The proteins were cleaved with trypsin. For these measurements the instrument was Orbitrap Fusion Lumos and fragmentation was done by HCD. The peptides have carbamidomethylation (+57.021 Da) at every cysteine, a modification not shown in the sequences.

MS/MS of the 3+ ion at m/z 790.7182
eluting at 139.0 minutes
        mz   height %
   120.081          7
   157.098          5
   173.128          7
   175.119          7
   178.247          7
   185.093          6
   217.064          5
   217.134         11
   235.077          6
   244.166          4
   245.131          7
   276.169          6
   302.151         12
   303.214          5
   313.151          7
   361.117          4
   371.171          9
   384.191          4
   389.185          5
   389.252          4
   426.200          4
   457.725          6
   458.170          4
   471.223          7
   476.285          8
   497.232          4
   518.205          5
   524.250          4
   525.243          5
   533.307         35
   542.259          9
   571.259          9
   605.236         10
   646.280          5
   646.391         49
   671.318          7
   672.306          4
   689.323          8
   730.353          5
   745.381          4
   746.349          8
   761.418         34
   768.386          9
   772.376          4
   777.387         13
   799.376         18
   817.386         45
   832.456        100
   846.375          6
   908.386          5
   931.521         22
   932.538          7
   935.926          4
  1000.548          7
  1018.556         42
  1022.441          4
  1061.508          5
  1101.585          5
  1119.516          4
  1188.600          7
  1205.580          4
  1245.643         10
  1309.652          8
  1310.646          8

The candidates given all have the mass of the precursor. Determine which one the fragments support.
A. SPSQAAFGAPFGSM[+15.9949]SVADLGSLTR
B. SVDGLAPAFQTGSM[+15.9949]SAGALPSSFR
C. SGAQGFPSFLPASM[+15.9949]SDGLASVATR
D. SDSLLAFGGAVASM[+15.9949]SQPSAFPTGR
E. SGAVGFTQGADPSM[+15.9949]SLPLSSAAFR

Choice A, SPSQAAFGAPFGSM[+15.9949]SVADLGSLTR. Looking at matched b and y ions, we get 19 for A, 1 for B, 3 for C, 1 for D and 1 for E.

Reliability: 99%
Matched peaks:
* 120.081 = imm F
* 157.098 = a2
* 175.119 = y1
* 185.093 = b2
* 217.064 = SM[+15.9949]-H2O internal
* 217.134 = PF-CO internal
* 235.077 = SM[+15.9949] internal
* 245.131 = PF internal
* 276.169 = y2
* 302.151 = PFG internal
* 313.151 = PSQ internal
* 384.191 = PSQA internal
* 389.185 = PFGS internal
* 389.252 = y3
* 471.223 = b5
* 476.285 = y4
* 524.250 = b6-H2O
* 533.307 = y5
* 542.259 = b6
* 646.391 = y6
* 671.318 = b7-H2O
* 672.306 = b7-NH3
* 689.323 = b7
* 746.349 = b8
* 761.418 = y7
* 768.386 = y15-H2O^2+
* 777.387 = y15^2+
* 799.376 = b9-H2O
* 817.386 = b9
* 832.456 = y8
* 931.521 = y9
* 1000.548 = y10-H2O
* 1018.556 = y10
* 1061.508 = b11
* 1245.643 = y13-CH4SO
* 1309.652 = y13
* 1310.646 = y13 isotope